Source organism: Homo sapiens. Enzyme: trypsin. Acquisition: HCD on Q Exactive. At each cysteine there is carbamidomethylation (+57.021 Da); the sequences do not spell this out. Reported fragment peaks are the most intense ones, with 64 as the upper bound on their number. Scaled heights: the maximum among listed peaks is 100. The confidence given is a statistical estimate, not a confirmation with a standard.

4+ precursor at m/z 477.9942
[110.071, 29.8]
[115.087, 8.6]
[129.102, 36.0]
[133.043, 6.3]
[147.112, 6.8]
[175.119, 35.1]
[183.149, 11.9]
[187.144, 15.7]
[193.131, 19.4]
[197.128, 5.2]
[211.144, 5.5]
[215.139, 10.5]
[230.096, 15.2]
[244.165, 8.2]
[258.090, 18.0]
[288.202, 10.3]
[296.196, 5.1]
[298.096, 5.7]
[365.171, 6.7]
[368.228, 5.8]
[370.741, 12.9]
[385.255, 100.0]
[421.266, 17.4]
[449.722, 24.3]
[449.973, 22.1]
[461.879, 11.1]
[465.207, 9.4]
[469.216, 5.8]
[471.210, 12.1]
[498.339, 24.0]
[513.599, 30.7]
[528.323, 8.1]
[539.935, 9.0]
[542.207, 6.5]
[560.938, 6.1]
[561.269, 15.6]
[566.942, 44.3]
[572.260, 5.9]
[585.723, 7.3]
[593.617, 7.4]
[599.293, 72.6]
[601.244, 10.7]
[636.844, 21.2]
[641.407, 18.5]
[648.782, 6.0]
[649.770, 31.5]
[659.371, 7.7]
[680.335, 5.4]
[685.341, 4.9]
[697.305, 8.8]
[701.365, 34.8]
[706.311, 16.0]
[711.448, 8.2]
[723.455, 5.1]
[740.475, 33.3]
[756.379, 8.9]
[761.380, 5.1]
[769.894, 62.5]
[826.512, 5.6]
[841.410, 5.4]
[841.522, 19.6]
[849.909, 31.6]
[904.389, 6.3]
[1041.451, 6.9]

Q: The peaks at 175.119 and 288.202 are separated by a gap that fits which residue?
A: The interval measures 113.083 and matches leucine or isoleucine (L/I), residue mass 113.084.

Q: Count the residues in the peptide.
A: It has 15 residues.

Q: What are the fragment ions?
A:
175.119 → y1 +R
288.202 → y2 +L
385.255 → y3 +P
193.131 → y3(2+)
498.339 → y4 +L
636.844 → y10(2+)
701.365 → y11(2+) +E
769.894 → y12(2+) +H
513.599 → y12(3+)
849.909 → y13(2+) +C
566.942 → y13(3+)
599.293 → y14(3+) +P
449.722 → y14(4+)
211.144 → b2 +LP
706.311 → b11(2+)
471.210 → b11(3+)
368.228 → y3-NH3
761.380 → y12-NH3(2+)
697.305 → b11-H2O(2+)
183.149 → a2
230.096 → int(PC-CO)
258.090 → int(PC)
298.096 → int(CH)
110.071 → H immonium
133.043 → C(cam) immonium
449.973 → y14(4+) iso1

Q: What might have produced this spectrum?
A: LPCHENRECSKLPLR (99%)